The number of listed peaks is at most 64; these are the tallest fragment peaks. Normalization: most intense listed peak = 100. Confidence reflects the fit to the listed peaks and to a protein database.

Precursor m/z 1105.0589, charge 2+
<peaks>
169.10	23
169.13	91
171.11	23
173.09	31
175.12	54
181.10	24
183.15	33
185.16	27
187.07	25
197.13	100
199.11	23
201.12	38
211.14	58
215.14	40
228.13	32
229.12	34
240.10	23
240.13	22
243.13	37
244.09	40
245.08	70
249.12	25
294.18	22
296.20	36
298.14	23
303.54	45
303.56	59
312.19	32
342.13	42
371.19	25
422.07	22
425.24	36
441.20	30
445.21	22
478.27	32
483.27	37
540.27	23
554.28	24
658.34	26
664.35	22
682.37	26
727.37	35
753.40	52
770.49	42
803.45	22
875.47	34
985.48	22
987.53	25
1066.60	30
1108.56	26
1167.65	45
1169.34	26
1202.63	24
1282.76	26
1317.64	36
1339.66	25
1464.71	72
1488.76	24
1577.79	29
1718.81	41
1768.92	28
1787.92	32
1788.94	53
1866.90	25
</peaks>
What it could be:
- DEPVVEEMLTSLLAQAHQAK - 90%
Formula: C95H157N25O33S | Monoisotopic mass: 2208.1096 Da | Explained intensity: 19% | Backbone bonds with an ion: 9 of 19
What each peak is:
201.12: y2-NH3
245.08: b2
342.13: b3
441.20: b4
483.27: y4
540.27: b5
682.37: y6
753.40: y7
1066.60: y10
1167.65: y11
1768.92: y16

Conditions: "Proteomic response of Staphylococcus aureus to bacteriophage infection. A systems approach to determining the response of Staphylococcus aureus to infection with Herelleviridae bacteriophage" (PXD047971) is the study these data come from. Taxonomy: Staphylococcus aureus. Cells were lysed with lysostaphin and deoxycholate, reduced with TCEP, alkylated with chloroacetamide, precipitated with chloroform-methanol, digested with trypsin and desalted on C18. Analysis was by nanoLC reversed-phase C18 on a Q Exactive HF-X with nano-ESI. The sample: strain: SA191REV (sequence type 239); material: cells; medium: LB. Cleaved with trypsin.